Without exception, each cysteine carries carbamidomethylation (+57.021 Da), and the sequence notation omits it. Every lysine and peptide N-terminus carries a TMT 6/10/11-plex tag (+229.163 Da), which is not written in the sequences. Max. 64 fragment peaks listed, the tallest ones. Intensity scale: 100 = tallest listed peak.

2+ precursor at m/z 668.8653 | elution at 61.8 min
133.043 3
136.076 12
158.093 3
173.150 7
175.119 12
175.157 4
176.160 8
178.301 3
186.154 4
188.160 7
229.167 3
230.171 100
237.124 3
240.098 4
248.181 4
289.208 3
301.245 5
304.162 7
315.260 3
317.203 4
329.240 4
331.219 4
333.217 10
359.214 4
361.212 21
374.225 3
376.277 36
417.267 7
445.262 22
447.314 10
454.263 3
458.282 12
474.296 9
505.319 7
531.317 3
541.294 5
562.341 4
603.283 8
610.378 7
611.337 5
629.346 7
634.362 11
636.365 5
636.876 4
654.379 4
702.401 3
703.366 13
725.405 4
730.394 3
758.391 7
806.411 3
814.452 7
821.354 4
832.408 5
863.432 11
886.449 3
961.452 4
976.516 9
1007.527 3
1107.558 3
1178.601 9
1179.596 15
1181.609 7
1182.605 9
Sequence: MLGGDEEK (firm)
Formula: C51[13C]8H99N11[15N]2O19S; Monoisotopic mass: 1335.7110 Da; Precursor mass error: +3.8 ppm; Intensity explained: 45%; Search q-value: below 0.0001; Measured neutral mass: 1335.716 Da; Order not fixed by the main ion series: G4-D5
Fragment annotation:
376.277	y1+
505.319	y2+
634.362	y3+
806.411	y5+
863.432	y6+
976.516	y7+
361.212	b1+
474.296	b2+
531.317	b3+
703.366	b5+
832.408	b6+
961.452	b7+
333.217	a1+
230.171	intact tag

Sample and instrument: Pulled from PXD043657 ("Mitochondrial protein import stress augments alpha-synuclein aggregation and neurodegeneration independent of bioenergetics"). The analysed material came from Mus musculus. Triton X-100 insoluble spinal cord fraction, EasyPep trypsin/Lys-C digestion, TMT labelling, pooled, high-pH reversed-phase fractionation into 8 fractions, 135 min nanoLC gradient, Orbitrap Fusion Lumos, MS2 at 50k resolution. Sample conditions: material: spinal cord, Triton X-100 insoluble fraction; extract: 0.5% Triton X-100 insoluble fraction. Proteolysis was carried out with trypsin. The peptides were measured on Orbitrap Fusion Lumos.